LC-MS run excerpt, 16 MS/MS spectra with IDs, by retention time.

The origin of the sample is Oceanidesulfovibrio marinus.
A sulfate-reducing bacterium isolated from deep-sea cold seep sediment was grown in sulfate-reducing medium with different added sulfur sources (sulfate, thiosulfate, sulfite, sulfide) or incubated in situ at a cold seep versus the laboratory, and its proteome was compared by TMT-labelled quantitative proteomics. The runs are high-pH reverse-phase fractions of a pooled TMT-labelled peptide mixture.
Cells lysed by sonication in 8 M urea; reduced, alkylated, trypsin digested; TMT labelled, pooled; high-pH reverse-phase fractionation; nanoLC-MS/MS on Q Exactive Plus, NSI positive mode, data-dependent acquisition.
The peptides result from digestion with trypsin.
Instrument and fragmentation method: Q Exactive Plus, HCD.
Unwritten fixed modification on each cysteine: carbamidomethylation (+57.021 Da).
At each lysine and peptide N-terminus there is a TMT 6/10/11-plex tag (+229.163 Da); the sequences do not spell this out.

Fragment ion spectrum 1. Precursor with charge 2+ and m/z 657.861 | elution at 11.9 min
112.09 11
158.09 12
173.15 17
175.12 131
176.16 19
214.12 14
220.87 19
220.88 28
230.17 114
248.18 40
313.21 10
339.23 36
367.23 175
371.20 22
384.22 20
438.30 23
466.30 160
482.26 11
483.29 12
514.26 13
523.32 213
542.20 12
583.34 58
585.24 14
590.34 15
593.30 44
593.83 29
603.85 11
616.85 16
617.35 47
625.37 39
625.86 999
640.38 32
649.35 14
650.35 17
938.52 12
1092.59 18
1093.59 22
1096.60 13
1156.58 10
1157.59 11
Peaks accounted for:
175.12  y1 +R
938.52  y8
514.26  b7²⁺
158.09  y1-NH3
625.86  parent-CH4SO²⁺
649.35  parent-NH3²⁺
112.09  imm(R-NH3)
230.17  whole tag
Match: M[Oxidation]QNHTGLLR
Chance of being right: 0.90
Modified residues: oxidation on M1; Matched intensity: 52%; Backbone bonds with an ion: 3 of 8; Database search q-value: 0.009; Order not shown by the fragments: Q2-L7

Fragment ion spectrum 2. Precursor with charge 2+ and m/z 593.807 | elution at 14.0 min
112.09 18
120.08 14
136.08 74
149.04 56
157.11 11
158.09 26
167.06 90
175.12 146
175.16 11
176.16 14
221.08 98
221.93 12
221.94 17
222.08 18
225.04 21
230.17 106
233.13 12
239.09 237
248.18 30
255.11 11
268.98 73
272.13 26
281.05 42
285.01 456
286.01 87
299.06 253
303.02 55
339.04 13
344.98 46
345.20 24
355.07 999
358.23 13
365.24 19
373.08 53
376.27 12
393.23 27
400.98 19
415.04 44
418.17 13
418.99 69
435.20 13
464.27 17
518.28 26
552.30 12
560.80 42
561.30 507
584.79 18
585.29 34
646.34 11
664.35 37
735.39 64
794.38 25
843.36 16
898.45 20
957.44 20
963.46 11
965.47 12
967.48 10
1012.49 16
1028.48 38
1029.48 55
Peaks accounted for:
175.12  y1 +R
794.38  y7
393.23  b1 +Y
464.27  b2 +A
664.35  b4 +EA
735.39  b5 +A
898.45  b6 +Y
1012.49  b7 +N
157.11  y1-H2O
158.09  y1-NH3
272.13  y2-NH3
435.20  y3-NH3
646.34  b4-H2O
365.24  a1
584.79  parent-H2O²⁺
585.29  parent-NH3²⁺
112.09  imm(R-NH3)
136.08  imm(Y)
230.17  whole tag
Match: YAEAAYNR
Chance of being right: 0.90
Modified residues: only the fixed ones; Matched intensity: 16%; Backbone bonds with an ion: 6 of 7; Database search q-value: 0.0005; Order not shown by the fragments: E3-A4

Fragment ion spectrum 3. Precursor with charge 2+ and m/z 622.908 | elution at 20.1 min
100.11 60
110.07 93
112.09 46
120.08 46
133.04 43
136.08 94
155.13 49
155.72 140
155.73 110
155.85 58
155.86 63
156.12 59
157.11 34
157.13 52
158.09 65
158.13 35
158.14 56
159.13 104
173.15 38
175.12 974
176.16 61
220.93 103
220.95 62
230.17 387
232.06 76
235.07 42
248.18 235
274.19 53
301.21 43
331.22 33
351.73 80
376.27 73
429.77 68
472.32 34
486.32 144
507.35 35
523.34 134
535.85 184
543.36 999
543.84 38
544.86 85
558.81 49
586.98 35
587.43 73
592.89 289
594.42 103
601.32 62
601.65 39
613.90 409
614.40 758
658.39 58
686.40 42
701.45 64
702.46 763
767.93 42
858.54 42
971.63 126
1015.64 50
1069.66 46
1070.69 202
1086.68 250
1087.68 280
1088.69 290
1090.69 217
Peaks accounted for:
175.12  y1 +R
274.19  y2 +V
543.36  y5 +GVL
658.39  y6 +D
587.43  b1 +K
702.46  b2 +D
858.54  b4 +GV
429.77  b4²⁺
971.63  b5 +L
486.32  b5²⁺
1070.69  b6 +V
535.85  b6²⁺
157.11  y1-H2O
158.09  y1-NH3
613.90  parent-H2O²⁺
614.40  parent-NH3²⁺
112.09  imm(R-NH3)
230.17  whole tag
Match: KDGVLVR
Chance of being right: 0.95
Modified residues: only the fixed ones; Matched intensity: 57%; Backbone bonds with an ion: 5 of 6; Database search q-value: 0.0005; Order not shown by the fragments: G3-V4

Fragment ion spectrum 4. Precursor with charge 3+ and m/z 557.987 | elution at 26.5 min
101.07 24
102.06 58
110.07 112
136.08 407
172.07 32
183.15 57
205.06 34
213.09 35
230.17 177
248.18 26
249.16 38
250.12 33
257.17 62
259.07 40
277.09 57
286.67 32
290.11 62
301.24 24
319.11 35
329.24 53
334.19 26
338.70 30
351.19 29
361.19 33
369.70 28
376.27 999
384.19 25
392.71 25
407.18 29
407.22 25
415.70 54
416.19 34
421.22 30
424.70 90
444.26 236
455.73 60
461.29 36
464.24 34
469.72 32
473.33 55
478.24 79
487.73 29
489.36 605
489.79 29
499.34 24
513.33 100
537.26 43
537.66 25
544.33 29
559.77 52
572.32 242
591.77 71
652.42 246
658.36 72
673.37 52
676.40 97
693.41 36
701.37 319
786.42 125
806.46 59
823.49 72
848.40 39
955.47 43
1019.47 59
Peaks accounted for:
376.27  y1 +K
513.33  y2 +H
257.17  y2²⁺
676.40  y3 +Y
338.70  y3²⁺
658.36  b4
786.42  b5 +Q
101.07  imm(Q)
102.06  imm(E)
110.07  imm(H)
136.08  imm(Y)
230.17  whole tag
Match: LAEDQPIYHK
Chance of being right: 0.98
Modified residues: only the fixed ones; Matched intensity: 39%; Backbone bonds with an ion: 5 of 9; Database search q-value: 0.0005; Order not shown by the fragments: L1-D4, P6-I7
Apparently also in the isolation window: VDQEM[Oxidation]GNYLK, charge 3, m/z 557.63; its peaks: b2 444.26, y2 489.36, b3 572.32, y3 652.42, b4 701.37, y5 823.49, b5 848.40, b7 1019.47

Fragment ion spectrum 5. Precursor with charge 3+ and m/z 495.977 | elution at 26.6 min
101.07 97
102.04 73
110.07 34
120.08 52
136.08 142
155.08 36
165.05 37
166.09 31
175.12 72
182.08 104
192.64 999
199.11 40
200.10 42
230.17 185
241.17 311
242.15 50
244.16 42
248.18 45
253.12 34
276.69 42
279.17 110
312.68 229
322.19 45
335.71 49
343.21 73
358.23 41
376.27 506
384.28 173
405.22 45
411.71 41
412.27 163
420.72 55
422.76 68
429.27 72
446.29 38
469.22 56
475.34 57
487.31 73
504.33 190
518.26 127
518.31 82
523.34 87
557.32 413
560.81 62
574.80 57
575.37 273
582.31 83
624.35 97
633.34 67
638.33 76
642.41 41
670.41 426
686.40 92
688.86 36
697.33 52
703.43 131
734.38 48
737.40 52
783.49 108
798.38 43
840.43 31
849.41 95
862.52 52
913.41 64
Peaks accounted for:
376.27  y1 +K
504.33  y2 +Q
575.37  y3 +A
703.43  y4 +Q
358.23  b1 +Q
429.27  b2 +A
557.32  b3 +Q
670.41  b4 +L
783.49  b5 +L
487.31  y2-NH3
244.16  y2-NH3²⁺
686.40  y4-NH3
642.41  a4
101.07  imm(Q)
230.17  whole tag
Match: QAQLLQAQK
Chance of being right: 0.99
Modified residues: only the fixed ones; Matched intensity: 37%; Backbone bonds with an ion: 8 of 8; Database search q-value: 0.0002; Order not shown by the fragments: none

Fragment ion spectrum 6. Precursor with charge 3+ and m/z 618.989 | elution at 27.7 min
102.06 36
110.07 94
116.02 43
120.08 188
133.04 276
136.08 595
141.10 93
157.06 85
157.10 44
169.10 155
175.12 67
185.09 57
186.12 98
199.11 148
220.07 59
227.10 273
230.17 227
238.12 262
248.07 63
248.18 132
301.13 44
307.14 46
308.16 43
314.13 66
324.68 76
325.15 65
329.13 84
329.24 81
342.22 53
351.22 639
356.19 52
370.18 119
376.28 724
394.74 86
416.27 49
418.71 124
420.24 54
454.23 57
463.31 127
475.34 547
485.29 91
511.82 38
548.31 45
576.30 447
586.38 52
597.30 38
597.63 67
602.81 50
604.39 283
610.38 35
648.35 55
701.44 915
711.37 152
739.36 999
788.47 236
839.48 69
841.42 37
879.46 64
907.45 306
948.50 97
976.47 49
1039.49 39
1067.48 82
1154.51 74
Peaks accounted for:
376.28  y1 +K
475.34  y2 +V
604.39  y3 +E
701.44  y4 +P
351.22  y4²⁺
788.47  y5 +S
394.74  y5²⁺
948.50  y6 +C
329.24  b1 +V
416.27  b2 +S
576.30  b3 +C
739.36  b4 +Y
907.45  b6 +PA
1067.48  b7 +C
1154.51  b8 +S
586.38  y3-H2O
342.22  y4-H2O²⁺
548.31  a3
711.37  a4
879.46  a6
1039.49  a7
141.10  int PA-CO
157.10  int SP-CO
169.10  int PA
185.09  int SP
199.11  int PE-CO
220.07  int SC-CO
227.10  int PE
248.07  int SC
314.13  int SPE
329.13  int PAC
102.06  imm(E)
133.04  imm(C(cam))
136.08  imm(Y)
230.17  whole tag
Match: VSCYPACSPEVK
Chance of being right: 0.99
Modified residues: only the fixed ones; Matched intensity: 78%; Backbone bonds with an ion: 10 of 11; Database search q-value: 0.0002; Order not shown by the fragments: P5-A6

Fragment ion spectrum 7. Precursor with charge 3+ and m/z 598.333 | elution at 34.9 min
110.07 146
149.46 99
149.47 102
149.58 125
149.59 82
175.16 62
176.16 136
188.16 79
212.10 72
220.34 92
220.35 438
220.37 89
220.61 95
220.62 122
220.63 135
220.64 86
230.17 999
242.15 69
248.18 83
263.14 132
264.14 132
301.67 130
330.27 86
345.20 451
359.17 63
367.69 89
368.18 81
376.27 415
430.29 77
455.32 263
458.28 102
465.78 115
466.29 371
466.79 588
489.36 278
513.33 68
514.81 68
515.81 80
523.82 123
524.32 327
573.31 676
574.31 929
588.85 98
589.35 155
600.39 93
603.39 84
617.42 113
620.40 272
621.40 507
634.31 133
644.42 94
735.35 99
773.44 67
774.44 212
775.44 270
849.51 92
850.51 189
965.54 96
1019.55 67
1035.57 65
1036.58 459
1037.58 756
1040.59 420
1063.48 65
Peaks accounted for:
376.27  y1 +K
489.36  y2 +L
617.42  y3 +Q
634.31  b4
735.35  b5 +T
1063.48  b8 +QAE
600.39  y3-NH3
230.17  whole tag
Match: SMADTQAELQLK
Chance of being right: 0.90
Modified residues: only the fixed ones; Matched intensity: 17%; Backbone bonds with an ion: 6 of 11; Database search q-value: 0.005; Order not shown by the fragments: S1-D4, Q6-E8

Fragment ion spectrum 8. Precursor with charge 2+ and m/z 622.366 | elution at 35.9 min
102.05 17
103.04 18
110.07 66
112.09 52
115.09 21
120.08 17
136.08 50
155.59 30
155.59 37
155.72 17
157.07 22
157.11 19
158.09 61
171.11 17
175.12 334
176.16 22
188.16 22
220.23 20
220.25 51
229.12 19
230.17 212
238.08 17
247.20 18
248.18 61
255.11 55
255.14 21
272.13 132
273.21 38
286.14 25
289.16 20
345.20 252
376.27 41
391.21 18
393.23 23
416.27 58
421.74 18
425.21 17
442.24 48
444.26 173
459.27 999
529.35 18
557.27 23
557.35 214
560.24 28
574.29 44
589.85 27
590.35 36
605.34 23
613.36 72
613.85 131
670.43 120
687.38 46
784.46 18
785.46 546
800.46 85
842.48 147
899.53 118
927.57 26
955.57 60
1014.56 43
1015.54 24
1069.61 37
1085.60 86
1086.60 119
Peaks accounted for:
175.12  y1 +R
289.16  y2 +N
459.27  y4 +GL
574.29  y5 +D
687.38  y6 +I
800.46  y7 +L
899.53  y8 +V
345.20  b1 +D
444.26  b2 +V
557.35  b3 +L
670.43  b4 +I
785.46  b5 +D
842.48  b6 +G
955.57  b7 +L
1069.61  b8 +N
157.11  y1-H2O
158.09  y1-NH3
272.13  y2-NH3
442.24  y4-NH3
416.27  a2
529.35  a3
927.57  a7
613.36  parent-H2O²⁺
613.85  parent-NH3²⁺
171.11  int GL
229.12  int ID
286.14  int IDG
112.09  imm(R-NH3)
230.17  whole tag
Match: DVLIDGLNR
Chance of being right: 0.99
Modified residues: only the fixed ones; Matched intensity: 78%; Backbone bonds with an ion: 8 of 8; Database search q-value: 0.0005; Order not shown by the fragments: none

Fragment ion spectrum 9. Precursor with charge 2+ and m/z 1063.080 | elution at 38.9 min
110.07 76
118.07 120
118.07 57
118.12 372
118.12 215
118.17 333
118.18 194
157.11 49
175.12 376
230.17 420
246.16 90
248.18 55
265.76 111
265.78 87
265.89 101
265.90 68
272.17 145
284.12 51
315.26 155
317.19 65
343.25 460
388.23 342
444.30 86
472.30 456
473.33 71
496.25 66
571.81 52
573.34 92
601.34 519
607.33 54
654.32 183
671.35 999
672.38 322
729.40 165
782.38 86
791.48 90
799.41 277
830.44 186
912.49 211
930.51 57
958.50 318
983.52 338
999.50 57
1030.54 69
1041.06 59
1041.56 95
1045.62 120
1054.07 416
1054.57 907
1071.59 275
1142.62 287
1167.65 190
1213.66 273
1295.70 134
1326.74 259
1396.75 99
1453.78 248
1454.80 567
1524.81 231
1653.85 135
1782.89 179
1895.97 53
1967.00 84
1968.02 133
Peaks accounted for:
175.12  y1 +R
246.16  y2 +A
317.19  y3 +A
388.23  y4 +A
671.35  y7 +PGE
799.41  y8 +Q
912.49  y9 +L
983.52  y10 +A
1054.57  y11 +A
1167.65  y12 +L
1295.70  y13 +Q
1396.75  y14 +T
1453.78  y15 +G
1524.81  y16 +A
1653.85  y17 +E
1782.89  y18 +E
343.25  b1 +L
472.30  b2 +E
601.34  b3 +E
672.38  b4 +A
729.40  b5 +G
830.44  b6 +T
958.50  b7 +Q
1071.59  b8 +L
1142.62  b9 +A
1213.66  b10 +A
1326.74  b11 +L
1454.80  b12 +Q
157.11  y1-H2O
654.32  y7-NH3
782.38  y8-NH3
315.26  a1
444.30  a2
573.34  a3
930.51  a7
1054.07  parent-H2O²⁺
284.12  int PGE
230.17  whole tag
Match: LEEAGTQLAALQPGEAAAR
Chance of being right: 0.99
Modified residues: only the fixed ones; Matched intensity: 78%; Backbone bonds with an ion: 16 of 18; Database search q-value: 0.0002; Order not shown by the fragments: P13-E15

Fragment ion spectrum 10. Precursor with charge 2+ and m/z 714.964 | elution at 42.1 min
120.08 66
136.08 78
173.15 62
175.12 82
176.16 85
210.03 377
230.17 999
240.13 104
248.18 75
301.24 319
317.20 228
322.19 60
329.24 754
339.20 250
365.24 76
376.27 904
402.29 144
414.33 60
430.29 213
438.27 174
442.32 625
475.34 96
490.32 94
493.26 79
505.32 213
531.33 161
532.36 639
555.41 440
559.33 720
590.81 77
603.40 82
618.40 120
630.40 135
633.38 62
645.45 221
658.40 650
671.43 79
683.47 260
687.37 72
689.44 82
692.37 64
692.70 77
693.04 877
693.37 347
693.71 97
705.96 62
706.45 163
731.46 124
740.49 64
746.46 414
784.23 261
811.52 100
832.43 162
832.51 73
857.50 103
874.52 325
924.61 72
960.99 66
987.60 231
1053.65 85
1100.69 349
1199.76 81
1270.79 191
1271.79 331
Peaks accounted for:
376.27  y1 +K
505.32  y2 +E
618.40  y3 +L
689.44  y4 +A
746.46  y5 +G
874.52  y6 +Q
987.60  y7 +I
1100.69  y8 +L
329.24  b1 +V
442.32  b2 +L
555.41  b3 +I
683.47  b4 +Q
740.49  b5 +G
811.52  b6 +A
924.61  b7 +L
1053.65  b8 +E
671.43  y4-H2O
857.50  y6-NH3
301.24  a1
414.33  a2
705.96  parent-H2O²⁺
706.45  parent-NH3²⁺
230.17  whole tag
Match: VLIQGALEK
Chance of being right: 0.99
Modified residues: only the fixed ones; Matched intensity: 46%; Backbone bonds with an ion: 8 of 8; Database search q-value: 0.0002; Order not shown by the fragments: none

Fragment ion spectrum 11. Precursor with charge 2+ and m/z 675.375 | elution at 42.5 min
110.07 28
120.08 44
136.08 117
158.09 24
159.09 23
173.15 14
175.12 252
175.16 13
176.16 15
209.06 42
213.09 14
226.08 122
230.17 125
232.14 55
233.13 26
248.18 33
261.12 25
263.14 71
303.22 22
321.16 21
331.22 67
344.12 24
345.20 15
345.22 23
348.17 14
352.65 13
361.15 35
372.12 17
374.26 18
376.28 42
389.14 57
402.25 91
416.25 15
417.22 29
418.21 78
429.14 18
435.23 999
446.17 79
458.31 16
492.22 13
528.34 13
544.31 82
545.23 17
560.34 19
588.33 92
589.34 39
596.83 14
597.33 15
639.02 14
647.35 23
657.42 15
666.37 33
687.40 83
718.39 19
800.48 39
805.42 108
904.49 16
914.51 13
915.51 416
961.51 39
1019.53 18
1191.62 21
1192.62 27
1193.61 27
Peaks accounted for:
175.12  y1 +R
435.23  y3 +PY
1019.53  y8
331.22  b1 +T
402.25  b2 +A
588.33  b3 +W
687.40  b4 +V
800.48  b5 +L
915.51  b6 +D
158.09  y1-NH3
321.16  y2-NH3
417.22  y3-H2O
418.21  y3-NH3
303.22  a1
374.26  a2
560.34  a3
666.37  parent-H2O²⁺
213.09  int DP
233.13  int PY-CO
261.12  int PY
136.08  imm(Y)
159.09  imm(W)
230.17  whole tag
Match: TAWVLDPYR
Chance of being right: 0.99
Modified residues: only the fixed ones; Matched intensity: 67%; Backbone bonds with an ion: 7 of 8; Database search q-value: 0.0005; Order not shown by the fragments: P7-Y8

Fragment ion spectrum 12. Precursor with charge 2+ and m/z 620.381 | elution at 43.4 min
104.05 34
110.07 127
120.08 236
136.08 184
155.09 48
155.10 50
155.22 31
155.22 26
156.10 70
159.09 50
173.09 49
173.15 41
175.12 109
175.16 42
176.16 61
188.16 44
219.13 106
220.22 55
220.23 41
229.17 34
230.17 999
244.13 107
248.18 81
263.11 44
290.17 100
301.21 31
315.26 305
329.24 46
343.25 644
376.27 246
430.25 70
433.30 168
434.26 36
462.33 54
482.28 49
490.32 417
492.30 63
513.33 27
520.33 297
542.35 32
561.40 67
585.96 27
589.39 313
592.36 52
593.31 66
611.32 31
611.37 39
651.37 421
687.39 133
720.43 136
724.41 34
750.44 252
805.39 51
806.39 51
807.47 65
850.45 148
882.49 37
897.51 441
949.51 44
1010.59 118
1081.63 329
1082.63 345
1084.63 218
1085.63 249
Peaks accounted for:
376.27  y1 +K
433.30  y2 +G
520.33  y3 +S
651.37  y4 +M
750.44  y5 +V
897.51  y6 +F
343.25  b1 +L
490.32  b2 +F
589.39  b3 +V
720.43  b4 +M
807.47  b5 +S
315.26  a1
462.33  a2
561.40  a3
611.37  parent-H2O²⁺
104.05  imm(M)
120.08  imm(F)
230.17  whole tag
Match: LFVMSGK
Chance of being right: 0.99
Modified residues: only the fixed ones; Matched intensity: 58%; Backbone bonds with an ion: 6 of 6; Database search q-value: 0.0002; Order not shown by the fragments: none
Apparently also in the isolation window: AEYPDITIIEHAVR, charge 3, m/z 619.34; its peaks: y1 175.12, b2 430.25, y4 482.28, b3 593.31, y5 611.32, y6 724.41, b5 805.39

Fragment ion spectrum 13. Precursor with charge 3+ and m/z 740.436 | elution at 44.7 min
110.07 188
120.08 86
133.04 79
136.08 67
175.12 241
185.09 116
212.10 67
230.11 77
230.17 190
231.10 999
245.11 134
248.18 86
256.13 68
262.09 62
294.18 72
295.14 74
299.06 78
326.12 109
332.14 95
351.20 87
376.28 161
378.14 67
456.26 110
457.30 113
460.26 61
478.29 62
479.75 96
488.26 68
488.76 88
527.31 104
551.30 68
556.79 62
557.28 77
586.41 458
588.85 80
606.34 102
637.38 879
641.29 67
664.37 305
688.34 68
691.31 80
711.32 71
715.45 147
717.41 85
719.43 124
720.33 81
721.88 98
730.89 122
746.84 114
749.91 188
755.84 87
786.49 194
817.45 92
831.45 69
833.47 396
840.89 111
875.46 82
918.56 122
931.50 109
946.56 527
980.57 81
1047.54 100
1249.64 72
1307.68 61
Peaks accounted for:
376.28  y1 +K
586.41  y3 +PL
715.45  y4 +E
786.49  y5 +A
980.57  y7 +GH
588.85  y9²⁺ +PV
637.38  y10²⁺ +P
606.34  b4
719.43  b5 +I
833.47  b7 +GG
946.56  b8 +I
717.41  b13²⁺
817.45  b15²⁺ +AE
918.56  a8
294.18  int PPV
351.20  int PPVG
488.26  int PPVGH
110.07  imm(H)
120.08  imm(F)
230.17  whole tag
Match: TGFAIGGIPPVGHAEPLK
Chance of being right: 0.99
Modified residues: only the fixed ones; Matched intensity: 45%; Backbone bonds with an ion: 10 of 17; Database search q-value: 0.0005; Order not shown by the fragments: T1-A4, P10-V11, G12-H13, P16-L17

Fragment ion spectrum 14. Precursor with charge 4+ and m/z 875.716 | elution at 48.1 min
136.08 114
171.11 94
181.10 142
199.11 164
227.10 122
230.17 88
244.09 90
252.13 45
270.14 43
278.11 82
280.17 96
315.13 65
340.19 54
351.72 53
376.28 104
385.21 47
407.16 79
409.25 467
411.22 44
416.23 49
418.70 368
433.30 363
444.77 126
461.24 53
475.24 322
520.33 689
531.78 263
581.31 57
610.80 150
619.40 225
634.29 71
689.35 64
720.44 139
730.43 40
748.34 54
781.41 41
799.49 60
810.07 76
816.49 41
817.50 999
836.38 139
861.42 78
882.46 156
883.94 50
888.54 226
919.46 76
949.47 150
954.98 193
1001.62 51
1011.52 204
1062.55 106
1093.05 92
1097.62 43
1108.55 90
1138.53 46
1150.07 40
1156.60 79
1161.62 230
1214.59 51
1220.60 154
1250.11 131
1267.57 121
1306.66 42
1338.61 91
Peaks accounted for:
376.28  y1 +K
433.30  y2 +G
520.33  y3 +S
619.40  y4 +V
720.44  y5 +T
817.50  y6 +P
409.25  y6²⁺
888.54  y7 +A
444.77  y7²⁺
1001.62  y8 +I
416.23  b2 +AD
689.35  b4 +CI
836.38  b5 +M[Oxidation]
949.47  b6 +I
1062.55  b7 +L
1161.62  b8 +V
883.94  b13²⁺
919.46  b14²⁺ +A
954.98  b15²⁺ +A
1011.52  b16²⁺ +I
1093.05  b17²⁺ +Y
1150.07  b18²⁺ +N
1214.59  b19²⁺ +E
1250.11  b20²⁺ +A
1306.66  b21²⁺ +I
351.72  y5-H2O²⁺
799.49  y6-H2O
1097.62  b8-CH4SO
171.11  int PT-CO
181.10  int PT-H2O
199.11  int PT
244.09  int DQ
252.13  int APT-H2O
270.14  int APT
278.11  int YN
315.13  int NEA
385.21  int EAIA
407.16  int YNE
136.08  imm(Y)
230.17  whole tag
Match: ADCIM[Oxidation]ILVPDQHQAAIYNEAIAPTVSGK
Chance of being right: 0.99
Modified residues: oxidation on M5; Matched intensity: 70%; Backbone bonds with an ion: 21 of 27; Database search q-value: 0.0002; Order not shown by the fragments: A1-D2, C3-I4, P9-Q13

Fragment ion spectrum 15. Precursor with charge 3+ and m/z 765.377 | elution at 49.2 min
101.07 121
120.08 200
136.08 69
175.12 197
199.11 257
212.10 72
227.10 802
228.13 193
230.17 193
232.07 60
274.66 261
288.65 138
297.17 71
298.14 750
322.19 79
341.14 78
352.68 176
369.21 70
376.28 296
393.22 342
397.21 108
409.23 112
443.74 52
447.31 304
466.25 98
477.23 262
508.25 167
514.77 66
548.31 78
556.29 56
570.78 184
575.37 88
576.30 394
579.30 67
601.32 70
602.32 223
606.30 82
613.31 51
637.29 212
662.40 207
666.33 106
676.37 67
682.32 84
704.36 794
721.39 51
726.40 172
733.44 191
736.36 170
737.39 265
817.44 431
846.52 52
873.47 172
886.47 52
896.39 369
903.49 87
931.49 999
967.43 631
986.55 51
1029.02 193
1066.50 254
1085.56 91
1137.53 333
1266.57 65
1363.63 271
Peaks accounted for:
175.12  y1 +R
322.19  y2 +F
393.22  y3 +A
508.25  y4 +D
637.29  y5 +E
736.36  y6 +V
896.39  y7 +C
967.43  y8 +A
1066.50  y9 +V
1137.53  y10 +A
1266.57  y11 +E
1363.63  y12 +P
682.32  y12²⁺
477.23  b2 +SC
576.30  b3 +V
704.36  b4 +Q
817.44  b5 +L
931.49  b6 +N
548.31  a3
676.37  a4
903.49  a6
199.11  int PE-CO
212.10  int NP
227.10  int PE
228.13  int VQ
232.07  int AC
298.14  int PEA
341.14  int NPE
397.21  int PEAV
101.07  imm(Q)
120.08  imm(F)
230.17  whole tag
Match: SCVQLNPEAVACVEDAFR
Chance of being right: 0.99
Modified residues: only the fixed ones; Matched intensity: 69%; Backbone bonds with an ion: 16 of 17; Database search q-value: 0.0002; Order not shown by the fragments: S1-C2

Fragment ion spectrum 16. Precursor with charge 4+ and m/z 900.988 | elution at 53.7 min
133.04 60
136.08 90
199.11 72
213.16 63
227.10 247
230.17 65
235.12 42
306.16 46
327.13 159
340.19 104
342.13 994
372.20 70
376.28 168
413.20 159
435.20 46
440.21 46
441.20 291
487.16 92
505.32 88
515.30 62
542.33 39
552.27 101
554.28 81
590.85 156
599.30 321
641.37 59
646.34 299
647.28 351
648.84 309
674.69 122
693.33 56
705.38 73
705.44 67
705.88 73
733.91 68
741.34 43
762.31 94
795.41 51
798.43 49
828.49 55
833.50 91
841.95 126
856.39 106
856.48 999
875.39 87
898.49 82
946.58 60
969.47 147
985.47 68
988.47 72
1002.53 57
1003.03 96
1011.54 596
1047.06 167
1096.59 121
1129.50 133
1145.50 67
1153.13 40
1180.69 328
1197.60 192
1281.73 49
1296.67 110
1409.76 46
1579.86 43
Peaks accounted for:
376.28  y1 +K
505.32  y2 +E
705.44  y4 +TV
833.50  y5 +Q
946.58  y6 +L
542.33  y7²⁺ +H
1180.69  y8 +P
590.85  y8²⁺
1281.73  y9 +T
641.37  y9²⁺
733.91  y11²⁺ +NA
798.43  y12²⁺ +E
841.95  y13²⁺ +S
898.49  y14²⁺ +L
1011.54  y16²⁺ +PE
674.69  y16³⁺
1047.06  y17²⁺ +A
1096.59  y18²⁺ +V
1153.13  y19²⁺ +I
515.30  b3 +GVE
646.34  b4 +M
856.48  b6 +PL
1197.60  b9 +PED
1296.67  b10 +V
1409.76  b11 +I
1579.86  b13 +VA
1002.53  y16-H2O²⁺
1003.03  y16-NH3²⁺
828.49  a6
199.11  int TP
213.16  int VI
227.10  int PE
235.12  int PH
340.19  int LPE
342.13  int PED
441.20  int PEDV
552.27  int PLPED
554.28  int PEDVI
230.17  whole tag
Match: GVEMPLPEDVIVAPELSENATPHLQTVEK
Chance of being right: 0.99
Modified residues: only the fixed ones; Matched intensity: 70%; Backbone bonds with an ion: 20 of 28; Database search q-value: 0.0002; Order not shown by the fragments: G1-E3, P5-L6, P7-D9, P14-E15, N19-A20, T26-V27
Apparently also in the isolation window: TACM[Oxidation]YICPNDLMILDPDEMR, charge 3, m/z 901.75; its peaks: y2 306.16, y3 435.20, y5 647.28, y6 762.31, y7 875.39, b6 985.47, y8 988.47, b7 1145.50